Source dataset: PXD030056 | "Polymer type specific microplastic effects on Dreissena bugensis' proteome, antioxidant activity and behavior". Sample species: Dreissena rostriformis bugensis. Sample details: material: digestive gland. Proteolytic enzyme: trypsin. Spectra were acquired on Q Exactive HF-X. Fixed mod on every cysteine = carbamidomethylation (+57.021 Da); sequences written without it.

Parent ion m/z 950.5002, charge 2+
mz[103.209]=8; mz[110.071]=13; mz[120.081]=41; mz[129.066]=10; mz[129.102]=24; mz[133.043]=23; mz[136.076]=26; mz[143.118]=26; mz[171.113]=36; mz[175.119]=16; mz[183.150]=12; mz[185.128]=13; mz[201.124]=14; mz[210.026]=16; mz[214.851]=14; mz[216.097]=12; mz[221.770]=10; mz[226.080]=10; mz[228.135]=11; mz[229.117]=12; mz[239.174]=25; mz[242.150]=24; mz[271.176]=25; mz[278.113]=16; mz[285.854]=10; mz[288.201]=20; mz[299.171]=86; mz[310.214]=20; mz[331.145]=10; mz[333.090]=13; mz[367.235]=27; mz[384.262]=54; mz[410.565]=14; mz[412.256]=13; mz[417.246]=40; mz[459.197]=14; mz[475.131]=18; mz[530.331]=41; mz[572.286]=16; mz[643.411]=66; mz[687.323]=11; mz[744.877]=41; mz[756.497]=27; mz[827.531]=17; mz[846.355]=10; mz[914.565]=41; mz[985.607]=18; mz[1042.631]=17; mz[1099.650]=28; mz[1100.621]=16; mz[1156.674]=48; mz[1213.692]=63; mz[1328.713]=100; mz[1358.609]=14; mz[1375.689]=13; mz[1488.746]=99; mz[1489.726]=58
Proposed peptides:
  GLAGICN[Deamidated]GGGGASAILIERL 99%
PTMs: deamidation on N7
Mass error: -1.3 ppm
Cleavages seen: 17 of 19
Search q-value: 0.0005
Precursor neutral mass: 1898.986 Da
Order taken from the database: G1-L2, R19-L20
Annotation:
internal-AG: 129.066
imm. C(cam): 133.043
a2: 143.118
b2: 171.113
internal-LA: 185.128
internal-GAS: 216.097
b3: 242.150
y2-NH3: 271.176
y2: 288.201
b4: 299.171
internal-GIC: 331.145
a5: 384.262
b5: 412.256
y3: 417.246
y4: 530.331
b6: 572.286
y5: 643.411
b7: 687.323
y15²⁺: 744.877
y6: 756.497
y7: 827.531
y8: 914.565
y9: 985.607
y10: 1042.631
y11: 1099.650
y12: 1156.674
y13: 1213.692
y14: 1328.713
y15: 1488.746